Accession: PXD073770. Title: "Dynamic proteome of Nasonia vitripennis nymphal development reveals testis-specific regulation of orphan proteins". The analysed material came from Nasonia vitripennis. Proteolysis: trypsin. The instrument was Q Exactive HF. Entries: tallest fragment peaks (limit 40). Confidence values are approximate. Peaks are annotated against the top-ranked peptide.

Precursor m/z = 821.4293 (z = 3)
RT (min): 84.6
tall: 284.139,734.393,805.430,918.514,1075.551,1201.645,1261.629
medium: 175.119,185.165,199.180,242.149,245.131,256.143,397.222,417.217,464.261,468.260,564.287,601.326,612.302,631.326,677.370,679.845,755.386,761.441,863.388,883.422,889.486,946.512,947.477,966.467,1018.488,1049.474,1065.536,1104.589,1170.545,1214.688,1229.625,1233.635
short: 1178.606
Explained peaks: 175.119 = y1; 417.217 = y4; 564.287 = y5; 677.370 = y6; 734.393 = y7; 805.430 = y8; 918.514 = y9; 1104.589 = y10; 1201.645 = y11; 601.326 = y11^2+; 464.261 = b5; 889.486 = b9; 946.512 = b10; 1075.551 = b11; 1261.629 = b12; 679.845 = b13^2+; 185.165 = a2; 1233.635 = a12; 242.149 = internal-IAG; 256.143 = internal-WP-28; 284.139 = internal-WP; 397.222 = internal-PWI; 468.260 = internal-PWIA
Candidates:
1. IVGGHPTVQGEWPWIAGLFNAGR: firm
Modified residues: none; Calculated mass: 2461.2655 Da; Precursor error: +0.2 ppm; Matched intensity: 84%; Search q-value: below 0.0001; Protein match: Phenoloxidase-activating factor 2 (100117080, A0A7M6UVZ4); Neutral mass: 2461.266 Da; Order not fixed by the main ion series: I1-H5, P6-Q9, N20-G22